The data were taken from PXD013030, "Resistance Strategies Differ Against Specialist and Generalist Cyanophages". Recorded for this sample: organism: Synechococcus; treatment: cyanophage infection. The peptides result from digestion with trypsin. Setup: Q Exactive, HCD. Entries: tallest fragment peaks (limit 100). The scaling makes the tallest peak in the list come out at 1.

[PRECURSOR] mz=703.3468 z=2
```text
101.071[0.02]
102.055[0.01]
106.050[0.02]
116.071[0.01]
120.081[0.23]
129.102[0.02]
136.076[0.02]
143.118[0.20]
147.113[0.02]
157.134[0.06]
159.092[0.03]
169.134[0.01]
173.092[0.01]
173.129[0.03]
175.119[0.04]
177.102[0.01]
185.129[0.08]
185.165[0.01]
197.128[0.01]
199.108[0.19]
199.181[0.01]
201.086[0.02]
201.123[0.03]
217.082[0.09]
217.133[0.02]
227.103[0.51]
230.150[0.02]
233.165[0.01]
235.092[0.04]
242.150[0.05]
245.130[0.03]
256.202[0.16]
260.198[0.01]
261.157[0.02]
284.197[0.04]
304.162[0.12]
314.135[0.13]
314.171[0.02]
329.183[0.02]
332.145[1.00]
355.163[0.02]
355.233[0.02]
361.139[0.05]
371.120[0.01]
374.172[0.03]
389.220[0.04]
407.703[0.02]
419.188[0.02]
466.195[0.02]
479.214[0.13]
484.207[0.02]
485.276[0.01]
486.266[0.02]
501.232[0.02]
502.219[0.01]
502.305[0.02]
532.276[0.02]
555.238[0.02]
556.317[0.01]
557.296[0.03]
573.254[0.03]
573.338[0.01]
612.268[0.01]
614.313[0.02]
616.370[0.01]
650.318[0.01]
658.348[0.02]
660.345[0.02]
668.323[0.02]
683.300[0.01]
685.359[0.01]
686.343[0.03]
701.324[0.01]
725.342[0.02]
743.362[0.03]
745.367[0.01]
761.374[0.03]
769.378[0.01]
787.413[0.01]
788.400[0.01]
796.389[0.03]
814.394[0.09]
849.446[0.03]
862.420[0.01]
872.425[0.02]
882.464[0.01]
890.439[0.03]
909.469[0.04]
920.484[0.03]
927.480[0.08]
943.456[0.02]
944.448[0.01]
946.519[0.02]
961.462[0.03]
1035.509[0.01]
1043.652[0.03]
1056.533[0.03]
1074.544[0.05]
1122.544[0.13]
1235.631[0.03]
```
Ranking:
1) LAEGN[Deamidated]SIQLFPES (prob. 95%)
Modified residues: deamidation on N5
Mass error: +1.3 ppm
Share of listed intensity explained: 65%
Observed mass: 1404.679 Da
Residues the ladder does not order: L1-A2
Peak identities: 101.071 [immonium Q], 102.055 [immonium E], 106.050 [y1], 120.081 [immonium F], 157.134 [a2], 173.092 [internal-AE-CO], 173.129 [internal-SI-CO], 185.129 [b2], 199.108 [internal-PE-CO], 201.086 [internal-AE], 201.123 [internal-SI], 217.082 [y2-H2O], 217.133 [internal-FP-CO], 227.103 [internal-PE], 235.092 [y2], 242.150 [internal-IQ], 245.130 [internal-FP], 314.135 [y3-H2O], 314.171 [b3], 329.183 [internal-SIQ], 332.145 [y3], 355.233 [internal-IQL], 374.172 [internal-FPE], 389.220 [internal-QLF], 479.214 [y4], 502.305 [internal-IQLF], 555.238 [b6-H2O], 573.254 [b6], 668.323 [b7-H2O], 686.343 [b7], 796.389 [b8-H2O], 814.394 [b8], 909.469 [b9-H2O], 920.484 [y8], 927.480 [b9], 1035.509 [y9], 1056.533 [b10-H2O], 1074.544 [b10]